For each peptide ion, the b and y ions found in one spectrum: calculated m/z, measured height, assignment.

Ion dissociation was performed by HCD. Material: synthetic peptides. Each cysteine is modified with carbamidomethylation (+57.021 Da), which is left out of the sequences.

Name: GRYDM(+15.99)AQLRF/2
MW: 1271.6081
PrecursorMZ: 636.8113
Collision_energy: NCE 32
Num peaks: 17
166.086 13 y(1)
214.130 23 b(2)
322.187 13 y(2)
355.650 3 b(6)++
377.193 3 b(3)
435.271 10 y(3)
492.220 100 b(4)
530.250 3 y(8)++
554.272 29 b(9)++
634.367 29 y(5)
639.255 6 b(5)
710.293 10 b(6)
781.403 29 y(6)
838.351 23 b(7)
896.429 13 y(7)
951.435 10 b(8)
1059.493 13 y(8)

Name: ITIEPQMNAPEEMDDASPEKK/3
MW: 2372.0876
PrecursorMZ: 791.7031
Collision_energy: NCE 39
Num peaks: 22
147.113 14 y(1)
215.139 100 b(2)
251.155 3 y(4)++
275.208 49 y(2)
328.223 5 b(3)
404.250 6 y(3)
457.266 9 b(4)
501.303 96 y(4)
588.335 32 y(5)
659.372 37 y(6)
682.377 6 b(6)
688.306 10 y(12)++
774.399 30 y(7)
780.846 2 y(14)++
889.426 27 y(8)
1020.467 19 y(9)
1149.509 11 y(10)
1278.552 9 y(11)
1375.605 48 y(12)
1446.642 9 y(13)
1560.685 5 y(14)
1691.725 5 y(15)

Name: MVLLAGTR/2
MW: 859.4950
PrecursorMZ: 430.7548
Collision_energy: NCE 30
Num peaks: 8
175.119 7 y(1)
231.116 39 b(2)
333.188 12 y(3)
344.200 11 b(3)
404.225 41 y(4)
517.309 45 y(5)
630.393 100 y(6)
729.462 16 y(7)

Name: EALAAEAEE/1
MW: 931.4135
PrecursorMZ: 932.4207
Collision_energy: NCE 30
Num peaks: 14
148.060 10 y(1)
201.087 100 b(2)
277.103 14 y(2)
314.171 68 b(3)
348.140 17 y(3)
385.208 73 b(4)
456.245 57 b(5)
477.183 8 y(4)
548.220 11 y(5)
585.288 60 b(6)
619.257 5 y(6)
656.325 27 b(7)
732.341 4 y(7)
785.368 8 b(8)

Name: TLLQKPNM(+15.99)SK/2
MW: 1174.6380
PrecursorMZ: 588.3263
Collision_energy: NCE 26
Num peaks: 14
147.113 14 y(1)
215.139 77 b(2)
234.145 9 y(2)
328.223 23 b(3)
424.718 4 y(7)++
456.282 14 b(4)
481.260 100 y(8)++
537.802 19 y(9)++
584.377 4 b(5)
592.276 89 y(5)
720.371 54 y(6)
848.429 43 y(7)
961.514 42 y(8)
1029.540 4 b(9)

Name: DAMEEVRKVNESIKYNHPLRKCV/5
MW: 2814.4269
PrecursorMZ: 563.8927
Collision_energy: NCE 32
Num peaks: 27
118.086 31 y(1)
136.075 20 imm(Y)
187.071 62 b(2)
188.109 2 y(4)+++
278.117 7 y(2)
318.112 3 b(3)
386.729 100 y(6)++
406.212 4 y(3)
438.908 2 y(10)+++
455.258 16 y(7)++
505.614 8 y(12)+++
512.279 5 y(8)++
562.313 7 y(4)
586.642 7 y(14)+++
593.811 28 y(9)++
619.665 3 y(15)+++
657.859 29 y(10)++
662.363 6 y(16)+++
675.397 9 y(5)
714.401 16 y(11)++
747.420 13 y(18)+++
757.917 10 y(12)++
772.450 59 y(6)
790.434 21 y(19)+++
822.438 6 y(13)++
833.448 26 y(20)+++
879.459 8 y(14)++

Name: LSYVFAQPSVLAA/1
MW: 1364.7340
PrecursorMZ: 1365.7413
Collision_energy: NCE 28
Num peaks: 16
274.176 3 y(3)
364.187 21 b(3)
373.245 2 y(4)
463.255 29 b(4)
557.329 100 y(6)
610.324 19 b(5)
681.361 28 b(6)
685.388 16 y(7)
756.425 2 y(8)
809.419 46 b(7)
903.493 2 y(9)
906.472 4 b(8)
993.504 5 b(9)
1092.572 9 b(10)
1205.656 7 b(11)
1276.694 4 b(12)

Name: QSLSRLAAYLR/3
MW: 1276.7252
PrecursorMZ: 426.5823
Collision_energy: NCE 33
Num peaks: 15
175.119 61 y(1)
216.098 2 b(2)
226.137 11 y(3)++
288.203 18 y(2)
329.182 1 b(3)
431.767 15 y(7)++
451.266 34 y(3)
475.283 100 y(8)++
522.303 59 y(4)
531.825 67 y(9)++
552.314 4 b(10)++
575.341 57 y(10)++
593.341 33 y(5)
685.399 2 b(6)
706.425 18 y(6)

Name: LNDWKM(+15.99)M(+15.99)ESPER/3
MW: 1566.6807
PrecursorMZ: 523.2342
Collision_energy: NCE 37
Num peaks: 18
175.119 38 y(1)
201.111 6 y(3)++
228.134 19 b(2)
244.627 1 y(4)++
304.162 5 y(2)
343.161 9 b(3)
382.666 2 y(6)++
401.214 64 y(3)
488.246 100 y(4)
520.231 23 y(8)++
529.241 2 b(4)
613.271 15 y(9)++
617.289 26 y(5)
670.784 6 y(10)++
727.806 4 y(11)++
764.324 16 y(6)
911.360 10 y(7)
1039.455 3 y(8)

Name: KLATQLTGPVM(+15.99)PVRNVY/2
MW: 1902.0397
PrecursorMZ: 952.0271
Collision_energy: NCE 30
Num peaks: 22
242.186 24 b(2)
313.223 52 b(3)
414.271 17 b(4)
542.330 34 b(5)
551.294 41 y(4)
650.362 7 y(5)
655.414 69 b(6)
745.395 14 y(13)++
747.415 100 y(6)
754.935 10 b(14)++
756.461 59 b(7)
811.956 21 b(15)++
813.483 31 b(8)
831.438 10 y(15)++
861.490 48 b(16)++
894.450 28 y(7)
1009.604 21 b(10)
1090.571 45 y(9)
1147.593 79 y(10)
1156.639 17 b(11)
1248.641 76 y(11)
1361.725 24 y(12)

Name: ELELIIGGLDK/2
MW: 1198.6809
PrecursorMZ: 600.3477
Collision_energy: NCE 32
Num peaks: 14
147.113 5 y(1)
243.134 37 b(2)
262.140 15 y(2)
372.177 23 b(3)
375.224 5 y(3)
432.245 13 y(4)
485.261 10 b(4)
489.267 74 y(5)
598.345 3 b(5)
602.351 100 y(6)
715.435 63 y(7)
828.519 35 y(8)
957.562 35 y(9)
1070.646 1 y(10)

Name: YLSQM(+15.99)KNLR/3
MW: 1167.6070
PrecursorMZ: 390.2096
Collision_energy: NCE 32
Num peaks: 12
175.119 33 y(1)
265.674 2 y(4)++
277.155 10 b(2)
288.203 22 y(2)
339.192 16 y(5)++
402.246 60 y(3)
446.737 100 y(7)++
503.279 32 y(8)++
530.341 67 y(4)
677.376 49 y(5)
805.435 11 y(6)
892.467 6 y(7)